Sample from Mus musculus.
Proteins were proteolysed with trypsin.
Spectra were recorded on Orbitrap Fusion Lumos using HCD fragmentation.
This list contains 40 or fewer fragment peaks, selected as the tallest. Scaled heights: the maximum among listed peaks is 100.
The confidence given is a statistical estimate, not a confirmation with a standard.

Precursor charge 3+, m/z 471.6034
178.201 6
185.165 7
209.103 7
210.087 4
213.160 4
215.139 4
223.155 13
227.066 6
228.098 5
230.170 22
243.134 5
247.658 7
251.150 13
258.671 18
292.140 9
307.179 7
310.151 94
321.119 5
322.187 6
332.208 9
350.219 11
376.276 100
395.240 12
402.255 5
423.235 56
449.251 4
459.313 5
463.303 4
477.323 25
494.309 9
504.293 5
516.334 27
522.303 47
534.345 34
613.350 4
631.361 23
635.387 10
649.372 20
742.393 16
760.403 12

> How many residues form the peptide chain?
It has 11 residues.

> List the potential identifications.
#1 TAHIVLEDGTK(+229.16), probability 99%

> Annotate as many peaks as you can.
185.165: int(IV-CO)
209.103: int(AH)
213.160: int(IV)
215.139: int(LE-CO)
223.155: int(HI-CO)
230.170: cleaved tag
243.134: int(LE)
251.150: int(HI)
258.671: y3-H2O++
292.140: b3-H2O+
310.151: b3+
322.187: int(AHI)
350.219: int(HIV)
376.276: y1+
395.240: a4+
423.235: b4+
459.313: y2-H2O+
463.303: int(HIVL)
477.323: y2+
494.309: a5+
504.293: b5-H2O+
516.334: y3-H2O+
522.303: b5+
534.345: y3+
631.361: y4-H2O+
635.387: b6+
649.372: y4+
760.403: y5-H2O+

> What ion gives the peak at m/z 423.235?
mz=423.235; ion=b4+; description=the first 4 residues (TAHI), charge 1+

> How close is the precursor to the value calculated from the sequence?
From the calculated m/z, 471.6031, an error of +0.7 ppm follows.